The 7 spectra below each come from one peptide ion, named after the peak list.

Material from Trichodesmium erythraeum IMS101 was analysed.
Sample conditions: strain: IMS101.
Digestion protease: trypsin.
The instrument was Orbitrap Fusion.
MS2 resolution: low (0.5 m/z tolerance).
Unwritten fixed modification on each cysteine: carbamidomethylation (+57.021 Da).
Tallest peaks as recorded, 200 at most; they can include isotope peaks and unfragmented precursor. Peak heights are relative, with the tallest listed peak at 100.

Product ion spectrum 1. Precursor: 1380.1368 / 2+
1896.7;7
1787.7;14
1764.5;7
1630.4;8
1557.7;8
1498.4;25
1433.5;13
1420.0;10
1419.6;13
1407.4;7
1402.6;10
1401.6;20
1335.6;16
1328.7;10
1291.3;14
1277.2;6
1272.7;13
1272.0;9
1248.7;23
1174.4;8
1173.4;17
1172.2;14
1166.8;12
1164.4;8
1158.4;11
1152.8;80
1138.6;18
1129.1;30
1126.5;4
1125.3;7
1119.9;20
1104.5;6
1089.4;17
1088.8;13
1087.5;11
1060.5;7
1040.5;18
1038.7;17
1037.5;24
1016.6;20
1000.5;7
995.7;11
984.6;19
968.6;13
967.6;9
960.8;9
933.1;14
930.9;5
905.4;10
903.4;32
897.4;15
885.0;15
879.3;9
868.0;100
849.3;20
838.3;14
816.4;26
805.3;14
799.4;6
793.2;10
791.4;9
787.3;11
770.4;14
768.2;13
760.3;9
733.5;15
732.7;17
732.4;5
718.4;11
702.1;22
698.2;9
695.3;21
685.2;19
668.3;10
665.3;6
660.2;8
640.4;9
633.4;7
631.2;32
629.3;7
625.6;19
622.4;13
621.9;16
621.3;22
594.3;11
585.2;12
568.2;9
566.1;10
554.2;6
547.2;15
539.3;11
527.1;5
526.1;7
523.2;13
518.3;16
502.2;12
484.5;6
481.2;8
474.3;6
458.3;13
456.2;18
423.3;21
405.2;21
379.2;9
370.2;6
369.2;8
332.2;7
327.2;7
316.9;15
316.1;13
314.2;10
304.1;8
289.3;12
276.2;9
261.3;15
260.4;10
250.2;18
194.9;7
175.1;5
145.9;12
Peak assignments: 276.2 -> y2, 405.2 -> y3, 502.2 -> b5-H2O, 518.3 -> y4, 631.2 -> y5, 768.2 -> b7, 799.4 -> y7-NH3, 816.4 -> y7, 879.3 -> b8-NH3, 903.4 -> y8, 1164.4 -> b11-NH3
Potential peptides:
1. TPFSSFTQVSVCPSCNGSGQIIEEK	fairly high
From protein: Chaperone protein DnaJ (dnaJ, Q114R3)

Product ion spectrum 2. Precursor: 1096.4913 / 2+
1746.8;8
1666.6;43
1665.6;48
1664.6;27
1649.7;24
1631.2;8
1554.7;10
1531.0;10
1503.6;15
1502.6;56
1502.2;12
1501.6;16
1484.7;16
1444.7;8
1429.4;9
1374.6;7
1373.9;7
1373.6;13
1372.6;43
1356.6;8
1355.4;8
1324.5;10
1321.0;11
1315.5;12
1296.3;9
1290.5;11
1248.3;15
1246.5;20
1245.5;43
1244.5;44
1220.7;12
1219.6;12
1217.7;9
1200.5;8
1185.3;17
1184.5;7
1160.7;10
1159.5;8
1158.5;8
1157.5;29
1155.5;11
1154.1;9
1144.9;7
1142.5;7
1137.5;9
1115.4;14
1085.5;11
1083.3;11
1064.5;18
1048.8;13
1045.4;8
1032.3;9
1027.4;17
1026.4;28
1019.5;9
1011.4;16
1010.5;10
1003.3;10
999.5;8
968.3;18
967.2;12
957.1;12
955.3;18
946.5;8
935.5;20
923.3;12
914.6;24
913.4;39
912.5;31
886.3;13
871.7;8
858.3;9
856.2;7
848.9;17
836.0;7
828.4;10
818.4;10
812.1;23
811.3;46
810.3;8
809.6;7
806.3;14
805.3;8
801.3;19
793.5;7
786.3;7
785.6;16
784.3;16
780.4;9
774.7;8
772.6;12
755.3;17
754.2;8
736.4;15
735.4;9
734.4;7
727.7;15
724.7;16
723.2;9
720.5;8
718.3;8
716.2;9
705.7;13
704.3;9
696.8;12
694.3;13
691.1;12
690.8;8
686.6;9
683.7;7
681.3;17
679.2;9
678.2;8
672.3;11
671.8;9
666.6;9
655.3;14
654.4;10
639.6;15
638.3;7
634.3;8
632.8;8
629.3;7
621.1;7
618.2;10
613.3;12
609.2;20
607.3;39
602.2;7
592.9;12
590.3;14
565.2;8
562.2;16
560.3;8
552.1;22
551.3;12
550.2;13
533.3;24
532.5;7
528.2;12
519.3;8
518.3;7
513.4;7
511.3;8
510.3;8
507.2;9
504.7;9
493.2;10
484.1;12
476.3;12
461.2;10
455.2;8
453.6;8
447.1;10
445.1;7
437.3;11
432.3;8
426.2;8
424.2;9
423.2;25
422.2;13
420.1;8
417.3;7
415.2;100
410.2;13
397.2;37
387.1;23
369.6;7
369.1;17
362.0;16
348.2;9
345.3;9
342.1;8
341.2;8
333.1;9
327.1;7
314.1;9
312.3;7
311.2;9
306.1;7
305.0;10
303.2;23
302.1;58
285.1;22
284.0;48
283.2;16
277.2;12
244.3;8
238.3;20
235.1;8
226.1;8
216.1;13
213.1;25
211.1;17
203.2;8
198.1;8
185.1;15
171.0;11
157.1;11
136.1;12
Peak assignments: 136.1 -> immonium Y, 157.1 -> y1-H2O, 203.2 -> a2, 213.1 -> b2-H2O, 284.0 -> b3-H2O, 302.1 -> b3, 397.2 -> b4-H2O, 415.2 -> b4, 422.2 -> y3, 510.3 -> b5-H2O, 528.2 -> b5, 550.2 -> y4, 590.3 -> y5-NH3, 607.3 -> y5, 754.2 -> y6, 811.3 -> y7, 812.1 -> y7 iso1, 912.5 -> y8, 1026.4 -> y9, 1027.4 -> y9 iso1, 1157.5 -> y10, 1158.5 -> y10 iso1, 1244.5 -> y11, 1245.5 -> y11 iso1, 1372.6 -> y12, 1373.6 -> y12 iso1, 1501.6 -> y13, 1664.6 -> y14
Potential peptides:
1. ETAIIYEQSMNTGFGQSCR	high
From protein: thiosulfate sulfurtransferase (Tery_4532, Q10W62)

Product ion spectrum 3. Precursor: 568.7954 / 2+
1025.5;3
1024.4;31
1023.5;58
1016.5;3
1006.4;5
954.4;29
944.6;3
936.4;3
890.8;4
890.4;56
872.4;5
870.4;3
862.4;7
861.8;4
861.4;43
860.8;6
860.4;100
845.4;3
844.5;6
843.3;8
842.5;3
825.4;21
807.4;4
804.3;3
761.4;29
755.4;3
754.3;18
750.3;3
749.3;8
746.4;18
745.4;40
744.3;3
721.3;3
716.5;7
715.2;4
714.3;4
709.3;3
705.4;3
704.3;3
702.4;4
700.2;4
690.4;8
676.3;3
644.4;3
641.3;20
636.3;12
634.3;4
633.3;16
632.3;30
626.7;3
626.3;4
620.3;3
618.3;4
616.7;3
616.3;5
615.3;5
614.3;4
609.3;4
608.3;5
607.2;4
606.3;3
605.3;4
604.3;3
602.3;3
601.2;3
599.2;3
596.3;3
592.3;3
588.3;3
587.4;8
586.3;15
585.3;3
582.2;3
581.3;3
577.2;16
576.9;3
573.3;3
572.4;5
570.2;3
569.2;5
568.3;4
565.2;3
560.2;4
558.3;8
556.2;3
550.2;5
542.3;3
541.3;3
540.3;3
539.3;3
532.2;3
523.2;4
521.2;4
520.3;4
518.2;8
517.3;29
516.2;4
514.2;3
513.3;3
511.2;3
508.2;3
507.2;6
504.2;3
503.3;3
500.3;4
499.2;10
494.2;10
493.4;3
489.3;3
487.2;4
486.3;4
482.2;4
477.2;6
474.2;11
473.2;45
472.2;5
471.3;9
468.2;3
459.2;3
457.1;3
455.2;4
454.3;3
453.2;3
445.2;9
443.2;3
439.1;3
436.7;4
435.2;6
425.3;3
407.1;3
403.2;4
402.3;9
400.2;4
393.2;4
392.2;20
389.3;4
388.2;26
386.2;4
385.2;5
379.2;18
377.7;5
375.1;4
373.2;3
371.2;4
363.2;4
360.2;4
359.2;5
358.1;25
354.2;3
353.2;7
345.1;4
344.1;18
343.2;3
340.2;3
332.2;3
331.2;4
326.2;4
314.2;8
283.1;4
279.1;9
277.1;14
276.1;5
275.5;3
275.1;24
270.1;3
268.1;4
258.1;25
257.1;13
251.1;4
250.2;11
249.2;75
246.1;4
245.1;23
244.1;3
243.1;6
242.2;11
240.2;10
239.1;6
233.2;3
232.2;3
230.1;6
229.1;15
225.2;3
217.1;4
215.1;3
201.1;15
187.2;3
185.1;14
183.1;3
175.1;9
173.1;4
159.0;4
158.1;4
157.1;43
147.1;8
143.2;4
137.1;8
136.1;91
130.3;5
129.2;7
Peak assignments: 136.1 -> immonium Y, 147.1 -> y1, 249.2 -> a2, 257.1 -> y2-H2O, 258.1 -> y2-NH3, 275.1 -> y2, 277.1 -> b2, 388.2 -> y3, 389.3 -> y3 iso1, 392.2 -> b3, 393.2 -> b3 iso1, 499.2 -> y4-H2O, 517.3 -> y4, 518.2 -> y4 iso1, 614.3 -> y5-H2O, 620.3 -> b5, 632.3 -> y5, 633.3 -> y5 iso1, 745.4 -> y6, 746.4 -> y6 iso1, 749.3 -> b6, 750.3 -> b6 iso1, 842.5 -> y7-H2O, 860.4 -> y7, 1023.5 -> y8, 1024.4 -> y8 iso1
Potential peptides:
1. IYDIDELQK	high
From protein: Oxidoreductase, molybdopterin binding (Tery_0060, Q11AA1)

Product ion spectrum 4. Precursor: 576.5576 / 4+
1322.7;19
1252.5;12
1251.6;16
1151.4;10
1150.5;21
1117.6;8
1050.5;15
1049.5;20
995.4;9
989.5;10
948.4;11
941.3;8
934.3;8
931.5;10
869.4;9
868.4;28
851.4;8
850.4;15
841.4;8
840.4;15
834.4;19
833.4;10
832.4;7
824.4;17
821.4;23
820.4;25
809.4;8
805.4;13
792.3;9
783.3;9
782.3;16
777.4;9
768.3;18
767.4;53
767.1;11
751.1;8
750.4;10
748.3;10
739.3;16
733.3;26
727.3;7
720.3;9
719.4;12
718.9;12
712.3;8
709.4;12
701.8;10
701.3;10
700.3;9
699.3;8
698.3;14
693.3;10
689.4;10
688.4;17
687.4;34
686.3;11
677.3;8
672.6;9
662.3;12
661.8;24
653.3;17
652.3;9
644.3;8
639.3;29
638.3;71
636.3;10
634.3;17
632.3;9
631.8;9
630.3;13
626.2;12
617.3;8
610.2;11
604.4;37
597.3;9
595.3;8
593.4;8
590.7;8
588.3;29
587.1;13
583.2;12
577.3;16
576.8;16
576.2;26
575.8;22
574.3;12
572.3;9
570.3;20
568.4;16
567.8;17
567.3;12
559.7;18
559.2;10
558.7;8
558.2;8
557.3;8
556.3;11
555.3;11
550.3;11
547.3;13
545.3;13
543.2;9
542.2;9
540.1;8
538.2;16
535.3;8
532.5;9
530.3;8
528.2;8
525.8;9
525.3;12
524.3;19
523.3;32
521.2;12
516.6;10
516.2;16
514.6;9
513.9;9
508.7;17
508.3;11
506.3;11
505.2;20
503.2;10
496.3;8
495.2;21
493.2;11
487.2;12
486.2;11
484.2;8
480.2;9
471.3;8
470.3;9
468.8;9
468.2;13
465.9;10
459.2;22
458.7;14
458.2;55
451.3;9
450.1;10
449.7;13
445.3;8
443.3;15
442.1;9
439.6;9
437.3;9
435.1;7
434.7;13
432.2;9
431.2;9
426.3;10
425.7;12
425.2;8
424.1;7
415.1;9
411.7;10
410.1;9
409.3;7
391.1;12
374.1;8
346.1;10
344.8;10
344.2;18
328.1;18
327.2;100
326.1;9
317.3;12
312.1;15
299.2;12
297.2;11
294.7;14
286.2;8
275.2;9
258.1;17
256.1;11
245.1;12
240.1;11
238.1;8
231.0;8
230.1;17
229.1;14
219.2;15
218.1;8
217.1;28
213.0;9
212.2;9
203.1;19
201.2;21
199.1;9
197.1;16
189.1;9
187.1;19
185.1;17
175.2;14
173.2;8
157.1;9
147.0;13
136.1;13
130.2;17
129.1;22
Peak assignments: 147.0 -> y1, 197.1 -> b2-NH3, 275.2 -> y2, 299.2 -> a3, 327.2 -> b3, 424.1 -> b4, 505.2 -> y4, 523.3 -> b5, 604.4 -> y5, 626.2 -> y11++, 638.3 -> b6, 639.3 -> b6 iso1, 661.8 -> y12++, 719.4 -> y6, 750.4 -> b7-NH3, 767.4 -> b7, 768.3 -> b7 iso1, 820.4 -> y7, 833.4 -> y15++, 850.4 -> b16++ or b8-H2O, 868.4 -> b8, 869.4 -> b8 iso1, 948.4 -> y8, 1049.5 -> y9, 1050.5 -> y9 iso1, 1150.5 -> y10, 1151.4 -> y10 iso1, 1251.6 -> y11, 1252.5 -> y11 iso1, 1322.7 -> y12
Potential peptides:
1. RGIPVDETLATTTQTDVETKK	high
From protein: Tetratricopeptide TPR_2 (Tery_3314, Q10ZA6)

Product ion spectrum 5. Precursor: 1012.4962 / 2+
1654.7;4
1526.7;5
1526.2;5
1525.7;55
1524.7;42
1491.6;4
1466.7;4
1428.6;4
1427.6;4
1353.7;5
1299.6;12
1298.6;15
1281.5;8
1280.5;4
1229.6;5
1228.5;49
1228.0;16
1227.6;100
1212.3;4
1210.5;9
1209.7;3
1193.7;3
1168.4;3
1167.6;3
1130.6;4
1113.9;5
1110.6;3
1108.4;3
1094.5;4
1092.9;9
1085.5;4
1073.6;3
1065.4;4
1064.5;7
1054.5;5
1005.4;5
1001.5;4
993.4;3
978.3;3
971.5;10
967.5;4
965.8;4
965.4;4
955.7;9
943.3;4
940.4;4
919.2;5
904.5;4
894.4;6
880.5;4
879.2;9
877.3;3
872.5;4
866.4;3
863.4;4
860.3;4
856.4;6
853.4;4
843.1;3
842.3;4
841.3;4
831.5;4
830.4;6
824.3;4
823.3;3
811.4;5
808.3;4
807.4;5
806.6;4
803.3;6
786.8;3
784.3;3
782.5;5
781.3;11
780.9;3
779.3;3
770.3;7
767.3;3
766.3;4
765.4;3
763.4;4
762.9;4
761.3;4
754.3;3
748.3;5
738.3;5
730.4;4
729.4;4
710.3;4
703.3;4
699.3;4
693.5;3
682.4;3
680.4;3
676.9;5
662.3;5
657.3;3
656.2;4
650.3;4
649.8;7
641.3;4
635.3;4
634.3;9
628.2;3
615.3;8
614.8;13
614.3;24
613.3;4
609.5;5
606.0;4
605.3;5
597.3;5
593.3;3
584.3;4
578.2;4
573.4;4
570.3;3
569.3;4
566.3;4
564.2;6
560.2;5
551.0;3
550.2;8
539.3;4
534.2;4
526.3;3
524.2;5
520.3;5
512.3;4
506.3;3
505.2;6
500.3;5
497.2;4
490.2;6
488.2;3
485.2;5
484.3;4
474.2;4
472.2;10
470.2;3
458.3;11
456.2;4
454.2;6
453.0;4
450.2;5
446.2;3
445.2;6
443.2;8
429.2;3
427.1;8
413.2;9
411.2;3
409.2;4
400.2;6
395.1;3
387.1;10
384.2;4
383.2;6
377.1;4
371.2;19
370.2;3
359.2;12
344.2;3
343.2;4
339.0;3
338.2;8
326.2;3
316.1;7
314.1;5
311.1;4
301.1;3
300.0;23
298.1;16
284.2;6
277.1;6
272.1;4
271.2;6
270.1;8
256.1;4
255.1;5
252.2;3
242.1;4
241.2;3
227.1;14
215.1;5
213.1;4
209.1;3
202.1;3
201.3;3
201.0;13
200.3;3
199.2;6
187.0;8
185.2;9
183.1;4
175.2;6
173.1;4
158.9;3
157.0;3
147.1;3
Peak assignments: 175.2 -> y1, 187.0 -> b2, 300.0 -> b3, 343.2 -> a4, 359.2 -> y3, 371.2 -> b4, 458.3 -> y4, 472.2 -> a5, 500.3 -> b5, 569.3 -> a6, 597.3 -> b6, 614.3 -> y11++, 872.5 -> y7, 894.4 -> b9, 1073.6 -> y9, 1130.6 -> y10, 1210.5 -> y11-NH3, 1227.6 -> y11, 1298.6 -> y12, 1299.6 -> y12 iso1, 1524.7 -> y14
Potential peptides:
1. DALAEPEAPGSNNWNVALR	high
From protein: Protein translocase subunit SecD (secD, Q10UU4)

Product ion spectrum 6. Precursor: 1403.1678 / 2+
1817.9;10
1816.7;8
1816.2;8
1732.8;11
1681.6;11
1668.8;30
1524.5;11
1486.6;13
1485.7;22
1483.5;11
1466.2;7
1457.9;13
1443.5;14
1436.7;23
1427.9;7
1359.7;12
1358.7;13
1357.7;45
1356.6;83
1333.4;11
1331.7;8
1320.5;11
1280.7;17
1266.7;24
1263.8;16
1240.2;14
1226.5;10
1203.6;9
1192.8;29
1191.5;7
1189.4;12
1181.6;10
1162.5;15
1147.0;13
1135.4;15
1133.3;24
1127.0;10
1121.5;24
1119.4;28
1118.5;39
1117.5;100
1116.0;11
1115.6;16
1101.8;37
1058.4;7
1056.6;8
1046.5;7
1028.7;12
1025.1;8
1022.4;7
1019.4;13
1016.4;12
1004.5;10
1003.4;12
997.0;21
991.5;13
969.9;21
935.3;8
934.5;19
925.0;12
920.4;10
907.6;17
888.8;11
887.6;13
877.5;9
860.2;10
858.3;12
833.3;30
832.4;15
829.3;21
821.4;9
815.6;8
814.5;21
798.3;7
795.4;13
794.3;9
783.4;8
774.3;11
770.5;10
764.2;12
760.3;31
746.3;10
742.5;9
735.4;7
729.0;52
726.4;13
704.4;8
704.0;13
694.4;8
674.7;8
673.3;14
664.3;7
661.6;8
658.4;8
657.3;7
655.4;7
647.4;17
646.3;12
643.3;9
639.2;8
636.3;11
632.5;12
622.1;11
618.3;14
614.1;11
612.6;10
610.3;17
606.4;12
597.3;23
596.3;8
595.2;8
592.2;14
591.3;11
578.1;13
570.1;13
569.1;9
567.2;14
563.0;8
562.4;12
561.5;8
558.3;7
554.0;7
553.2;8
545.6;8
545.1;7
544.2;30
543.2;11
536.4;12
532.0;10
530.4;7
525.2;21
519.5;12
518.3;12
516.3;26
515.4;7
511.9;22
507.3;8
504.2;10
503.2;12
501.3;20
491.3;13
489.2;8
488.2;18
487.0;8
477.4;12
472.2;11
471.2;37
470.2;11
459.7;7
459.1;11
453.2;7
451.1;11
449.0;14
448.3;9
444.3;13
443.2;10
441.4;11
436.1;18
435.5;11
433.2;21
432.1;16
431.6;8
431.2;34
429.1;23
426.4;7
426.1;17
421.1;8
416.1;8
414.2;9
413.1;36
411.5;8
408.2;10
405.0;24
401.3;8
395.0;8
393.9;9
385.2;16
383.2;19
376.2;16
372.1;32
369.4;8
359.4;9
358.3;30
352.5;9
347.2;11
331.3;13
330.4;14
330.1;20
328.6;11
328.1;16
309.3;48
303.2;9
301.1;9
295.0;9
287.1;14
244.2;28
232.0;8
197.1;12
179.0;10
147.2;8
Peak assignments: 147.2 -> y1, 197.1 -> b2-H2O, 244.2 -> y2, 301.1 -> y3, 358.3 -> y4, 359.4 -> y4 iso1, 413.1 -> b4-H2O, 414.2 -> b4-H2O iso1, 431.2 -> b4, 453.2 -> y5-H2O, 471.2 -> y5, 472.2 -> y5 iso1, 516.3 -> a5, 544.2 -> b5, 545.1 -> b5 iso1, 673.3 -> b6-H2O, 1003.4 -> y10-NH3, 1004.5 -> y10-NH3 iso1, 1058.4 -> y21++, 1117.5 -> y11, 1118.5 -> y11 iso1, 1320.5 -> b12, 1356.6 -> y14, 1357.7 -> y14 iso1, 1485.7 -> y15, 1486.6 -> y15 iso1
Potential peptides:
1. TLSEIFLDAGCIEPAAPSCAACLGGPK	fairly high
From protein: Homoaconitate hydratase family protein (Tery_2728, Q111B2)

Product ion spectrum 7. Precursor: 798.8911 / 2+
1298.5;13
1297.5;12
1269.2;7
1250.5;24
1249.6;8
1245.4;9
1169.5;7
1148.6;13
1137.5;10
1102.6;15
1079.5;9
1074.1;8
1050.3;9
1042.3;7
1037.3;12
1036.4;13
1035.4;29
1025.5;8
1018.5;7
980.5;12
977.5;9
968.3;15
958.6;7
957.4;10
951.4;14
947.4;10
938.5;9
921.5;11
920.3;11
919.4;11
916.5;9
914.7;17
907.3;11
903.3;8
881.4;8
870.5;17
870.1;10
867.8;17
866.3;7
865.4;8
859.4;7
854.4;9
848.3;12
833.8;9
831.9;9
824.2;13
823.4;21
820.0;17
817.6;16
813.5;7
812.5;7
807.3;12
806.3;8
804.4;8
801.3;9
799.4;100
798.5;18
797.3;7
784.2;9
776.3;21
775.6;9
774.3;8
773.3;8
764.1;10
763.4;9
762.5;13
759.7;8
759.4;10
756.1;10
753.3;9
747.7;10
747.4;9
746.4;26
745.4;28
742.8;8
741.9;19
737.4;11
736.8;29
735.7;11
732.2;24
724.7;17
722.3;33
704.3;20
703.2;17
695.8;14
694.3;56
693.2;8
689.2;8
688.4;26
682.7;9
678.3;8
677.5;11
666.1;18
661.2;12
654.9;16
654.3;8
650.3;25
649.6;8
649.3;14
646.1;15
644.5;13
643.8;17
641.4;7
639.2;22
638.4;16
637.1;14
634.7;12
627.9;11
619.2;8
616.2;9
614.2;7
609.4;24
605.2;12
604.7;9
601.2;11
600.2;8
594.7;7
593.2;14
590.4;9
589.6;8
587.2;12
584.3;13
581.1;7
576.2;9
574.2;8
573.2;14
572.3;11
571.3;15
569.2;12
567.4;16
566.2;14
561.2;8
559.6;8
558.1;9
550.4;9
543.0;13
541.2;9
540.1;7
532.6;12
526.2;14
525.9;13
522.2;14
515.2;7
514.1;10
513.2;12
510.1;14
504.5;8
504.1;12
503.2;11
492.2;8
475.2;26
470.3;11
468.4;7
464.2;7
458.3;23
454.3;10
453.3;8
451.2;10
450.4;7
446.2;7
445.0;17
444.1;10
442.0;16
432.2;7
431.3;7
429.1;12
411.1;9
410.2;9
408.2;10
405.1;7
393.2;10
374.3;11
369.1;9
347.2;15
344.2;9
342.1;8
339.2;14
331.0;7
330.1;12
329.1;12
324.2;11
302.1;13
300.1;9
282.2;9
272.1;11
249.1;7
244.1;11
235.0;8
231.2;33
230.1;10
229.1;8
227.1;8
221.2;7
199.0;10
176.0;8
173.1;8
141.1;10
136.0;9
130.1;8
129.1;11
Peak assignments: 231.2 -> b2-H2O, 249.1 -> b2, 330.1 -> b3-H2O or y3-NH3, 347.2 -> y3, 431.3 -> b4-H2O, 475.2 -> y4, 590.4 -> y5, 649.3 -> a6, 677.5 -> y6 or b6, 806.3 -> y7, 920.3 -> y8 or b8, 1035.4 -> y9, 1036.4 -> y9 iso1, 1148.6 -> y10, 1249.6 -> y11, 1250.5 -> b11
Potential peptides:
1. FTVTLDNESDQTVK	fairly high
From protein: Na-Ca exchanger/integrin-beta4 (Tery_3936, Q10XQ7)